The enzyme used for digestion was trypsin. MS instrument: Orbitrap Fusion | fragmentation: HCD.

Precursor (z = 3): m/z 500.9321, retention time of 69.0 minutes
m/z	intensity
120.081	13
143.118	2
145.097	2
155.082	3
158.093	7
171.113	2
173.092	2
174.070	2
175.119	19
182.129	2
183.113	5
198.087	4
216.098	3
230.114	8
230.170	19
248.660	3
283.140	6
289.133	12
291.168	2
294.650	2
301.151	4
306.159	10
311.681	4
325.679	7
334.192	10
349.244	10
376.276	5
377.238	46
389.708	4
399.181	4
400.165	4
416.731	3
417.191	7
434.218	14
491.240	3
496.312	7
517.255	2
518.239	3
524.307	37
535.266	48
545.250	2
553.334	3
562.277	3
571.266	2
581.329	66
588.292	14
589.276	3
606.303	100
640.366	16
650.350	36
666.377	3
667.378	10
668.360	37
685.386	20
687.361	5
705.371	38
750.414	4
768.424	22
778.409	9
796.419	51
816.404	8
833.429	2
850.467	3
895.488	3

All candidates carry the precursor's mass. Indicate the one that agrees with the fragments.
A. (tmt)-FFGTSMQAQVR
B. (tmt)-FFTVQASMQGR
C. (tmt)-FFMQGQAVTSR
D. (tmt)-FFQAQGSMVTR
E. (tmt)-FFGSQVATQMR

(tmt)-FFGSQVATQMR, labeled E. How many b and y ions does each candidate match? 4 for A, 4 for B, 3 for C, 3 for D and 13 for E.

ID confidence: near certain, 99%
Assignments: 606.303: y5; 581.329: b3; 796.419: b5; 535.266: y4; 377.238: b1; 705.371: y6; 524.307: b2; 668.360: b4; 650.350: b4-H2O; 768.424: a5; 230.170: whole tag; 175.119: y1; 640.366: a4; 588.292: y5-H2O; 434.218: y3; 120.081: imm. F; 289.133: y2-NH3; 349.244: a1; 306.159: y2; 778.409: b5-H2O; 816.404: y7-NH3; 230.114: TQ internal; 417.191: y3-NH3; 496.312: a2; 158.093: y1-NH3; 283.140: ATQ-H2O internal; 687.361: y6-H2O; 198.087: SQ-H2O internal; 301.151: ATQ internal; 518.239: y4-NH3; 589.276: y5-NH3; 216.098: SQ internal; 553.334: a3; 155.082: AT-H2O internal; 895.488: b6; 294.650: y5-H2O++; 517.255: y4-H2O; 173.092: AT internal; 171.113: VA internal; 833.429: y7; 143.118: VA-CO internal; 145.097: AT-CO internal